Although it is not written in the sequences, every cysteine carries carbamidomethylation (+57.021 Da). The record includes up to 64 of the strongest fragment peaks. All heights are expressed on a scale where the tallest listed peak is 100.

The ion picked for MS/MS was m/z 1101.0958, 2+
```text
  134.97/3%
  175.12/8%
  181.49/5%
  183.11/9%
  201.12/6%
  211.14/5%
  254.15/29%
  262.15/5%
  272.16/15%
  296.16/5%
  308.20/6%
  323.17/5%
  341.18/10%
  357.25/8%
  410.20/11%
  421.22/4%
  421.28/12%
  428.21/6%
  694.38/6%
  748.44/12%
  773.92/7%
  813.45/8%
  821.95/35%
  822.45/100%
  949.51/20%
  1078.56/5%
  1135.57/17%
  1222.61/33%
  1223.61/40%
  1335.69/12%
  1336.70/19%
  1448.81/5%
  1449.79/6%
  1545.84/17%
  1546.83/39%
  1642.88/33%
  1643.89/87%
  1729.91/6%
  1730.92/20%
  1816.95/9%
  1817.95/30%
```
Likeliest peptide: ISAISSPPLLSGEGGSPYLLSR (confidence 99%)
Modifications: none | Calculated mass: 2200.1739 Da | Mass error: +1.4 ppm | Matched intensity: 50% | Bond coverage: 14 of 21 | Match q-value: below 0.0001 | Protein: RNA recognition motif-containing protein (TGME49_265250, S8EZA8) | Position in protein: 345-366 | Species: Toxoplasma gondii | Neutral mass: 2200.177 Da | Order not fixed by the main ion series: I1-S2, P8-L9, G14-S16, P17-L20
Ion assignments: y1 = 175.12 | b2-18 = 183.11 | b2 = 201.12 | b3-18 = 254.15 | y2 = 262.15 | b3 = 272.16 | int PPL = 308.20 | int PPLL = 421.28 | y6 = 748.44 | y16-17^2 = 813.45 | y16^2 = 821.95 | y9 = 949.51 | y10 = 1078.56 | y11 = 1135.57 | y12 = 1222.61 | y12 isotope = 1223.61 | y13 = 1335.69 | y13 isotope = 1336.70 | y15 = 1545.84 | y16 = 1642.88 | y17 = 1729.91 | y18 = 1816.95

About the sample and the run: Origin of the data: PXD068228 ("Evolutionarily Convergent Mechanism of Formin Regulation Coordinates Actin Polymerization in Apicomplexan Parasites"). Species sampled: Toxoplasma gondii ME49. Sample conditions: strain: ME49; extract: in-gel tryptic digest. Enzyme used for proteolysis: trypsin. Instrument of acquisition: Orbitrap Eclipse.